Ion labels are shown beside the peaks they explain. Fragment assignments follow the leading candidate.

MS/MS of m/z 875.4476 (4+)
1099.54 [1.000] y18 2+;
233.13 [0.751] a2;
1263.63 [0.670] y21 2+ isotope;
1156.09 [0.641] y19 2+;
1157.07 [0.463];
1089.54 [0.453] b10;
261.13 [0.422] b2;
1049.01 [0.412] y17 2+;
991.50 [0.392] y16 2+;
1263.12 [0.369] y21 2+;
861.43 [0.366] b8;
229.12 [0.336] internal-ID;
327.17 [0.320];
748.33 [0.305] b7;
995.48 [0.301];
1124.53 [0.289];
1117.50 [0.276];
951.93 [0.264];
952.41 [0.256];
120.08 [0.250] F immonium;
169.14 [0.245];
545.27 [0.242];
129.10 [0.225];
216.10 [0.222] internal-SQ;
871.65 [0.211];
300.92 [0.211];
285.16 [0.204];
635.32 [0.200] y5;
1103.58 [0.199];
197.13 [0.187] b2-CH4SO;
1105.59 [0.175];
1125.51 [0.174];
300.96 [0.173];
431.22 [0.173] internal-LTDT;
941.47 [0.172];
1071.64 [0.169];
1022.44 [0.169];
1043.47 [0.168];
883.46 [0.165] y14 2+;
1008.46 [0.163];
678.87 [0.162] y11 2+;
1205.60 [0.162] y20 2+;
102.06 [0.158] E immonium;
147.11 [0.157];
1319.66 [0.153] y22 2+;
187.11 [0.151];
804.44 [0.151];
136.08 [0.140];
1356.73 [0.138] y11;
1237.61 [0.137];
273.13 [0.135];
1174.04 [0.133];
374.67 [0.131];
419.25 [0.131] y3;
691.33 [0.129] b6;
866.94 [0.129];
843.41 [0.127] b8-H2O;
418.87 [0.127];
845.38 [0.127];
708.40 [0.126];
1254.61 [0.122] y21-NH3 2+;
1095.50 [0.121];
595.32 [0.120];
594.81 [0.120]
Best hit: M[Oxidation]LSQSQGLIDVLTDTDFFDHKETLLSEFPR (90%)
Elemental formula: C155H240N38O52S | Calculated mass: 3497.7025 Da | Intensity explained: 55% | Precursor neutral mass: 3497.761 Da | Stretches of unproven order: M1-L2, S3-Q6, T15-D16, F17-D19, H20-L25, S26-E27, F28-R30

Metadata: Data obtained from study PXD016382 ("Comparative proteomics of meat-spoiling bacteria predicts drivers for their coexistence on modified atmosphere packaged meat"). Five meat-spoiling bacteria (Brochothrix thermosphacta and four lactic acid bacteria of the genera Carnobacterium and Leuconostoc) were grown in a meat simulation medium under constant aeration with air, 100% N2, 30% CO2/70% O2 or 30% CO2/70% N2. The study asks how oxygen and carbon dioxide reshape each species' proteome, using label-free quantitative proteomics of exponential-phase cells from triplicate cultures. The sample: material: bacterial cells; medium: meat simulation medium; time: exponential growth phase. Protein cleavage by trypsin. Precursors were fragmented using HCD; instrument: Q Exactive HF-X.